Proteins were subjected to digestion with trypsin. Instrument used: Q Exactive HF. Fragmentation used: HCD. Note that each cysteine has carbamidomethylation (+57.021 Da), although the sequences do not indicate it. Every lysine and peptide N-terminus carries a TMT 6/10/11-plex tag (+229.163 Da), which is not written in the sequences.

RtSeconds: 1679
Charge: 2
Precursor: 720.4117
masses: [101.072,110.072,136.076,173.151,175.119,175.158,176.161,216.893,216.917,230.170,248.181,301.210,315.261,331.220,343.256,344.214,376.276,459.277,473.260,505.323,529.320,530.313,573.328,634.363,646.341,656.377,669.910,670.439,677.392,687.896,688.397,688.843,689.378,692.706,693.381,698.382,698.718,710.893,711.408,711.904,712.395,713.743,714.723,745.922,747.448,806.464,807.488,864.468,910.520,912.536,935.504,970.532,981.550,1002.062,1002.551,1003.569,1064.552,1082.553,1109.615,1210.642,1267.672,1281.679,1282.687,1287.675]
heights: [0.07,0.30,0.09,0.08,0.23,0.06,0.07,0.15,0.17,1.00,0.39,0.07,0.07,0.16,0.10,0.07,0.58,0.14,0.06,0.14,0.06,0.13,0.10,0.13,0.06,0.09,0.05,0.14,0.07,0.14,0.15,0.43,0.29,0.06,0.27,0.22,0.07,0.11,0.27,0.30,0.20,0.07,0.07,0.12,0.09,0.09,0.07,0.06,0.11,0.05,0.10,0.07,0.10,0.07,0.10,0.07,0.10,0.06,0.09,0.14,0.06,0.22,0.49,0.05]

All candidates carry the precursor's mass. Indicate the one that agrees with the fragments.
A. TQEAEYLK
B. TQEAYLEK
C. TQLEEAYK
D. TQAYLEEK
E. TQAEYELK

D fits best.

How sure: 99%
Peak labels:
ion	m/z
Q immonium	101.072
Y immonium	136.076
cleaved tag	230.170
b1	331.220
y1	376.276
b2	459.277
y2	505.323
b3	530.313
y3	634.363
b4	693.381
prec-H2O 2+	711.408
prec-NH3 2+	711.904
y4	747.448
b5	806.464
y5	910.520
b6	935.504
y6	981.550
b7	1064.552
y7	1109.615